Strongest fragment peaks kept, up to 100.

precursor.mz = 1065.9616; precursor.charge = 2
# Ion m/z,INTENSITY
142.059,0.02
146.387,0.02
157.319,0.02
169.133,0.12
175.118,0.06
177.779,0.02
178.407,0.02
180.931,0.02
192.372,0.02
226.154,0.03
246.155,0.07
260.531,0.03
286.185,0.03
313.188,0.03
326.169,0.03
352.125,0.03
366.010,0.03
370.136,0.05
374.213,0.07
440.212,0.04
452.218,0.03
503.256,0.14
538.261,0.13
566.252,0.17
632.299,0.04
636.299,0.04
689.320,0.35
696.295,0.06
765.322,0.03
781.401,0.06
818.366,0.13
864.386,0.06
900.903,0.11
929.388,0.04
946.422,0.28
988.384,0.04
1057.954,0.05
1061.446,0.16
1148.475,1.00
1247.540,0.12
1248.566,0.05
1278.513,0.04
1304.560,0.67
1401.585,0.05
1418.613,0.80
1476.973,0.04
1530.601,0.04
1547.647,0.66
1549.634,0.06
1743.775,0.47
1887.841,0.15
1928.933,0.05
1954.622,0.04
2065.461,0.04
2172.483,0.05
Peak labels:
- y1, 175.118
- y2, 246.155
- y3, 374.213
- y4, 503.256
- y5, 632.299
- y6, 689.320
- y7, 818.366
- y8, 946.422
- y9, 1061.446
- y10, 1148.475
- y11, 1247.540
- y12, 1304.560
- y13, 1418.613
- y14, 1547.647
- y16, 1743.775
- y17^2+, 900.903
- y18, 1887.841
- y8-NH3, 929.388
- y13-NH3, 1401.585
- y14-H2O^2+, 765.322
- b4-H2O, 370.136
- b6-H2O, 566.252
- internal-PVE, 326.169
- internal-PVEN, 440.212
Proposed sequence: ENSGPVENGVSDQEGEEQAR, 0.99
Formula: C83H131N27O39
Calculated mass: 2129.9097 Da
Precursor mass error: -0.5 ppm
Cleavages seen: 17 of 19
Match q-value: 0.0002
Protein's organism: Homo sapiens
Precursor neutral mass: 2129.909 Da

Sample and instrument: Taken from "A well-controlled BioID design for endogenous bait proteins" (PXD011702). The sample derives from Homo sapiens. Sample details: strain: HCT116; material: cells; treatment: doxorubicin and biotin; dose: doxorubicin 1 µM; biotin 50 µM; time: 24 h; medium: McCoy's 5A with dialyzed FBS; extract: streptavidin enrichment of biotinylated proteins. The enzyme used for digestion was trypsin. MS/MS acquired on Q Exactive. Fragment peaks have been charge-reduced to 1+ wherever their charge could be determined.